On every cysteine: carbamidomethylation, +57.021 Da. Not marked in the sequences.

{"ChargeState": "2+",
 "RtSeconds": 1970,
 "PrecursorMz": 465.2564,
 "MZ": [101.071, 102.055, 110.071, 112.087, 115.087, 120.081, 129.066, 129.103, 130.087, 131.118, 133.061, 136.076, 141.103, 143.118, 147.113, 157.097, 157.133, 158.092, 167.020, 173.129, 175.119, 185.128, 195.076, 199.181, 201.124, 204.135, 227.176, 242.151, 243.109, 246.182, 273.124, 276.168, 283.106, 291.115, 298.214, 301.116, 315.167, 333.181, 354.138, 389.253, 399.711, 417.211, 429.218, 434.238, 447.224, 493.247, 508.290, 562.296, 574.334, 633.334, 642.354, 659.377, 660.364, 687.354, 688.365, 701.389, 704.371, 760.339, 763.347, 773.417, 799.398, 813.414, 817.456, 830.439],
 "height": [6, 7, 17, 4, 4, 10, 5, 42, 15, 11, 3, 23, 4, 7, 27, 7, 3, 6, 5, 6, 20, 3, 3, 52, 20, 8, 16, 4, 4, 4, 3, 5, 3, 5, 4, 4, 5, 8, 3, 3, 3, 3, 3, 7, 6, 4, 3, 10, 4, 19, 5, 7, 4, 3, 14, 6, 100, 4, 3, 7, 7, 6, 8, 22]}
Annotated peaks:
- 101.071: Imm-Q
- 102.055: Imm-E
- 129.103: y1-H2O
- 130.087: y1-NH3
- 147.113: y1
- 204.135: y2
- 242.151: b2
- 315.167: y3-H2O
- 333.181: y3
- 399.711: y8-H2O++
- 688.365: y7
- 799.398: y8-NH3
Match: LQGNALEGK (confidence 90%)
PTMs: none
Molecular formula: C39H68N12O14
Precursor error: +0.5 ppm
Intensity explained: 23%
Bond coverage: 4 of 8
From protein: AAA+ ATPase domain-containing protein (101745802, A0A8R1WFB2)
Residues: 173-181
Precursor neutral mass: 928.498 Da

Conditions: The sample is from Bombyx mori. Recorded for this sample: material: whole animal; time: pupa, day 3 post-pupation; stage: pupa. Digest: trypsin. The measurements used Orbitrap Exploris 480 as the mass spectrometer and HCD for fragmentation.